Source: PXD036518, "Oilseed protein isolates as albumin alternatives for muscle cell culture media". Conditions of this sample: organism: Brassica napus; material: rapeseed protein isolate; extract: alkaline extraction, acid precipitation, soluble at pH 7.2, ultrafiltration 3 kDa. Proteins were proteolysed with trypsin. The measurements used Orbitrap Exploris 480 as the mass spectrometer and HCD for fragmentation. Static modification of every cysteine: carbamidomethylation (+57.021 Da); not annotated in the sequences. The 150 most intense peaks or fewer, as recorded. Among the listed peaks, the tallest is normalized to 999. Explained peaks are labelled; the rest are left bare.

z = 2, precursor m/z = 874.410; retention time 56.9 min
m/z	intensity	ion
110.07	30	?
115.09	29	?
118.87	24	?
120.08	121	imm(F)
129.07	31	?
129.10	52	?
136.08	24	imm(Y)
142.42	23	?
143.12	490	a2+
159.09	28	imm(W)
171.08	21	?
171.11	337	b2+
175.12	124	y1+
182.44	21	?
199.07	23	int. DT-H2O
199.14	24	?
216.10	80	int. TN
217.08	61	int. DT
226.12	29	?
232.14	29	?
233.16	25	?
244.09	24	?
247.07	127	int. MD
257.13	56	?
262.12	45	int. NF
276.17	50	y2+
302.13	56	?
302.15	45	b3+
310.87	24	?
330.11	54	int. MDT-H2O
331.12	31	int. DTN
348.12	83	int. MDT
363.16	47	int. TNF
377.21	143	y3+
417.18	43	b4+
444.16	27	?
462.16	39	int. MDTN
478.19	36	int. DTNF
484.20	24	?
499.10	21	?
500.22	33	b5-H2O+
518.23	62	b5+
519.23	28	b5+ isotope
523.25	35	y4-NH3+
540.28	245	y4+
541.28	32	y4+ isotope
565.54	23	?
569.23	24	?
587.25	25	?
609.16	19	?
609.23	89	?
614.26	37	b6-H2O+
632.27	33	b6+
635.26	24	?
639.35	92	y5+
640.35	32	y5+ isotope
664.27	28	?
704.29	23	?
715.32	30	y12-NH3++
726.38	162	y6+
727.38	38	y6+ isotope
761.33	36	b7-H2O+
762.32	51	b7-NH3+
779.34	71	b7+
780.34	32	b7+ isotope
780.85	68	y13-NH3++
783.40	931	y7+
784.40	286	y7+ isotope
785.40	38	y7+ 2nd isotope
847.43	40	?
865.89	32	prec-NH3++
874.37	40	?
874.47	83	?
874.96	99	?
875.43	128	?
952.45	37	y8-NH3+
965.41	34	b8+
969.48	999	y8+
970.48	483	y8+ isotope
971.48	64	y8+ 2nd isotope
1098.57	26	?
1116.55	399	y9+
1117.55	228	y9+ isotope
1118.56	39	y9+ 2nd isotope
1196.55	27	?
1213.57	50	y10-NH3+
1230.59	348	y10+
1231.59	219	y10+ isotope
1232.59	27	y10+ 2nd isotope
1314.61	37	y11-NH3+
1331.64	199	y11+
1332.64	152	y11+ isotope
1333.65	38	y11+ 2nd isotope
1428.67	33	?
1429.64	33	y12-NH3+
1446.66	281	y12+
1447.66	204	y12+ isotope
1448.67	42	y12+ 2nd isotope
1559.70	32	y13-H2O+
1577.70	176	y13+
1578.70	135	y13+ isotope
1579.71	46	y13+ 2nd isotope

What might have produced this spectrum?
AVMDTNFWGSVYTTR
Probability: 0.99

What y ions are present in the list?
y1, y2, y3, y4, y5, y6, y7, y8, y9, y10, y11, y12 and y13.

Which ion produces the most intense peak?
At m/z 969.48: y8+, corresponding to the last 8 residues (WGSVYTTR), charge 1+.